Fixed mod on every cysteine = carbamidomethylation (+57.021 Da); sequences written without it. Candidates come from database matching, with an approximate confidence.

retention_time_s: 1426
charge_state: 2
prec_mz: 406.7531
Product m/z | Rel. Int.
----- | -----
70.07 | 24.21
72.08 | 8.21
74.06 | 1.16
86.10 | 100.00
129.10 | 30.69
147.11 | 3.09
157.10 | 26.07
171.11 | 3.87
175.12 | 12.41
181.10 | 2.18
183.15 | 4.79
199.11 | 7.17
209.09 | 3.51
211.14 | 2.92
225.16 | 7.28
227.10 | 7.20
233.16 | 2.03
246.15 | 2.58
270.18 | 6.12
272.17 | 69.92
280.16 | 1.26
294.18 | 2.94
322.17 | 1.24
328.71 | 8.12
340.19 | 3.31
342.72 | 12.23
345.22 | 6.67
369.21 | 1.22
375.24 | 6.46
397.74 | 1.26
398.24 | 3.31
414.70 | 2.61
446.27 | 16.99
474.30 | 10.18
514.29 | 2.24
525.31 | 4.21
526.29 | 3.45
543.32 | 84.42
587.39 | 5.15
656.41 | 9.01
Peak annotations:
70.07	immonium P
72.08	immonium V
74.06	immonium T
86.10	immonium L/I
129.10	a2
157.10	b2
171.11	VA internal
175.12	y1
181.10	PT-H2O internal
183.15	LP-CO internal
199.11	PT internal
211.14	LP internal
246.15	y2
270.18	b3
272.17	y5++
328.71	y6++
345.22	y3
369.21	PTVA internal
397.74	p-H2O++
398.24	p-NH3++
446.27	y4
525.31	y5-H2O
526.29	y5-NH3
543.32	y5
656.41	y6
Assignment: GVLPTVAR
Confidence: 0.99
Alternative assignments: none
Chemical formula: C36H65N11O10 | Share of listed intensity explained: 86% | Protein match: Cargo transport protein erv29 (NEZAVI_LOCUS11223, A0A9P0HIH6) | Residues: 25-32 | Measured neutral mass: 811.492 Da

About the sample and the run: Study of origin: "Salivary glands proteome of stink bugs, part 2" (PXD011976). The analysed material came from Nezara viridula. Experimental condition: material: salivary glands; sex and stage: mature female; extract: soluble protein extract, trypsin digest. Digestion of the proteins employed trypsin. Measured on Q Exactive Plus.